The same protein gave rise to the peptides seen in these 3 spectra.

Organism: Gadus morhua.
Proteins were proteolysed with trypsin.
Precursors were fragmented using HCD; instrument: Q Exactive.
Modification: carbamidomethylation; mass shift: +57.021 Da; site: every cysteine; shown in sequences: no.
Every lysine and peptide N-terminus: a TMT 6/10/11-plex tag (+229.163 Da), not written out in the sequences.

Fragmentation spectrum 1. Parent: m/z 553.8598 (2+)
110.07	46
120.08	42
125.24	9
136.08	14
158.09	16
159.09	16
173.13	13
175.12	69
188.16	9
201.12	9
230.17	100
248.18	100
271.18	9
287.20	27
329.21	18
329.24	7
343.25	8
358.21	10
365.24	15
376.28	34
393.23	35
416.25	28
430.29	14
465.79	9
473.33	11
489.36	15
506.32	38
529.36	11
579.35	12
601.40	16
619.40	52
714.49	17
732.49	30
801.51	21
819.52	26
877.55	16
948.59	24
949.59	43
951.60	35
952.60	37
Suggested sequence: YILLSIR - 99%
Peaks accounted for: immonium Y = 136.08, y1-NH3 = 158.09, y1 = 175.12, cleaved tag = 230.17, y2-NH3 = 271.18, y3-NH3 = 358.21, a1 = 365.24, b1 = 393.23, b2 = 506.32, y5 = 601.40, b3 = 619.40, y6 = 714.49, b4 = 732.49, b5-H2O = 801.51, b5 = 819.52

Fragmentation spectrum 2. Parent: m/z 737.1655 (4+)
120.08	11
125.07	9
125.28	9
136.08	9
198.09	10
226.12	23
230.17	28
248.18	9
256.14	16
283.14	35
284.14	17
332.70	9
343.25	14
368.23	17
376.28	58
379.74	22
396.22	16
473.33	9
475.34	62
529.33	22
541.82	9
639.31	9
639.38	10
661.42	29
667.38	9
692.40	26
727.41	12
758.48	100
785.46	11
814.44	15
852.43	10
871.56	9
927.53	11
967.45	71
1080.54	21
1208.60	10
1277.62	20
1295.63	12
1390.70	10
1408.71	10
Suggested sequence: LWYCDLQSLPQGITGLLPWVK - 99%
Peaks accounted for: immonium Y = 136.08, internal-PQ = 226.12, cleaved tag = 230.17, internal-PW-CO = 256.14, internal-PQG = 283.14, internal-PW = 284.14, b1 = 343.25, y1 = 376.28, y4 2+ = 379.74, internal-LPQG = 396.22, y2 = 475.34, b2 = 529.33, y3 = 661.42, b3 = 692.40, y4 = 758.48, b4 = 852.43, y5 = 871.56, b5 = 967.45, b6 = 1080.54, b7 = 1208.60, b8-H2O = 1277.62, b8 = 1295.63, b9-H2O = 1390.70, b9 = 1408.71
Probably co-isolated: EALIETLTAILSPVQEVR [z=3] - y6 = 727.41, b5 = 785.46, y7 = 814.44, y8 = 927.53

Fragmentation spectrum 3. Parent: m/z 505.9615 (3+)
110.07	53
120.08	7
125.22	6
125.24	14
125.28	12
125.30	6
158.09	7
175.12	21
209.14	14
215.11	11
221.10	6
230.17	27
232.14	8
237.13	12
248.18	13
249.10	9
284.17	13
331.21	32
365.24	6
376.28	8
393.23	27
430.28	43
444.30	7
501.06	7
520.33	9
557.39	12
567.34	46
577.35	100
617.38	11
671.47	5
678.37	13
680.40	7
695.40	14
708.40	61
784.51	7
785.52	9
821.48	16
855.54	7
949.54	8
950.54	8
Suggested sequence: YLAMLQHVVGR - 99%
Peaks accounted for: immonium H = 110.07, y1-NH3 = 158.09, y1 = 175.12, internal-HV-CO = 209.14, y2-NH3 = 215.11, cleaved tag = 230.17, y2 = 232.14, internal-HV = 237.13, y5 2+ = 284.17, y3 = 331.21, a1 = 365.24, b1 = 393.23, y4 = 430.28, y5 = 567.34, b3 = 577.35, y6-NH3 = 678.37, a4 = 680.40, y6 = 695.40, b4 = 708.40, b5 = 821.48, b6 = 949.54, b6 isotope = 950.54

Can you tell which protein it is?
Prolyl endopeptidase (prep, A0A8C5CMU8).

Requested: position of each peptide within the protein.
YILLSIR (373-379), LWYCDLQSLPQGITGLLPWVK (388-408), YLAMLQHVVGR (779-789).

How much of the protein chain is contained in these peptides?
39 of the 837 residues, or 5%.